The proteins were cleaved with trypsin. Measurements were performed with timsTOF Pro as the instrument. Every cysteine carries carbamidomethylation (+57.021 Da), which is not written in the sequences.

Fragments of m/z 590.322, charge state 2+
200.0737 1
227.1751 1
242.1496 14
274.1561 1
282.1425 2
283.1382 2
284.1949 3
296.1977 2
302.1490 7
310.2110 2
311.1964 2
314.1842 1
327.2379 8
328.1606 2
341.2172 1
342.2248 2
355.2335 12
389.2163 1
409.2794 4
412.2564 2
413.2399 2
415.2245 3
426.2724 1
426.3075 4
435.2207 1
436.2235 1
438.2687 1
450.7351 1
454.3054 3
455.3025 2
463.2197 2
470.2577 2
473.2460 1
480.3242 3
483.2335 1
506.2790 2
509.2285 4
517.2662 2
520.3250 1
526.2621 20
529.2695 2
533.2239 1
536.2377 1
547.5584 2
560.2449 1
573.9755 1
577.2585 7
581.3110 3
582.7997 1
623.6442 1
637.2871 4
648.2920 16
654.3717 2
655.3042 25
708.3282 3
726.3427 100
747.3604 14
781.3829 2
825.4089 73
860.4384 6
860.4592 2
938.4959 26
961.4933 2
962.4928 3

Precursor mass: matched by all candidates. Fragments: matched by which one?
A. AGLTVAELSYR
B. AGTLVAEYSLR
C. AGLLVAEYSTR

Answer: C (AGLLVAEYSTR). In terms of matched b and y ions, the counts are 2 for A, 0 for B and 8 for C.

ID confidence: 99%
Fragment matches:
m/z 227.1751: internal-LL
m/z 242.1496: b3
m/z 284.1949: internal-GLL
m/z 327.2379: a4
m/z 355.2335: b4
m/z 413.2399: internal-LVAE
m/z 426.3075: a5
m/z 454.3054: b5
m/z 463.2197: internal-VAEY
m/z 526.2621: y4
m/z 581.3110: prec-H2O++
m/z 637.2871: y5-H2O
m/z 655.3042: y5
m/z 708.3282: y6-H2O
m/z 726.3427: y6
m/z 825.4089: y7
m/z 938.4959: y8